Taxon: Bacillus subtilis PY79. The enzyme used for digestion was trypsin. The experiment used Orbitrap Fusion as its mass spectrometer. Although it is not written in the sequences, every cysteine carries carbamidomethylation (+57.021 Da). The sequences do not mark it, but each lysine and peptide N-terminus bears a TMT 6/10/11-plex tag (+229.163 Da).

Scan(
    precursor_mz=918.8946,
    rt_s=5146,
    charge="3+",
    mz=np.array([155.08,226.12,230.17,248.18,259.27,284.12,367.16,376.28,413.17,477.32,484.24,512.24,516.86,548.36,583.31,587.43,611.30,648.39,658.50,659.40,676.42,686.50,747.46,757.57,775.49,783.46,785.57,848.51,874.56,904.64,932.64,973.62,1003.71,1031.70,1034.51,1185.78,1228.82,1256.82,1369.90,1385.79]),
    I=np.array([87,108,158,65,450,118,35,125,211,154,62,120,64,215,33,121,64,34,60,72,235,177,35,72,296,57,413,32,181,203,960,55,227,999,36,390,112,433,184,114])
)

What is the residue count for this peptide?
Its length is 20 residues.

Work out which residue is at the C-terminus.
Lysine [K].

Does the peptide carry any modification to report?
Negative.

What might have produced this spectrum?
KVVFVPGALPGEEVVVQATK, probability 0.99

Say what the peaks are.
[(155.08, "int(PG)"), (226.12, "int(PGA)"), (230.17, "cleaved tag"), (284.12, "int(PGE)"), (376.28, "y1"), (413.17, "int(PGEE)"), (477.32, "y2"), (512.24, "int(PGEEV)"), (548.36, "y3"), (587.43, "b1"), (611.30, "int(PGEEVV)"), (658.50, "a2"), (659.40, "y4-NH3"), (676.42, "y4"), (686.50, "b2"), (757.57, "a3"), (775.49, "y5"), (785.57, "b3"), (874.56, "y6"), (904.64, "a4"), (932.64, "b4"), (973.62, "y7"), (1003.71, "a5"), (1031.70, "b5"), (1185.78, "b7"), (1228.82, "a8"), (1256.82, "b8"), (1369.90, "b9"), (1385.79, "y11")]

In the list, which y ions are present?
y1, y2, y3, y4, y5, y6, y7 and y11.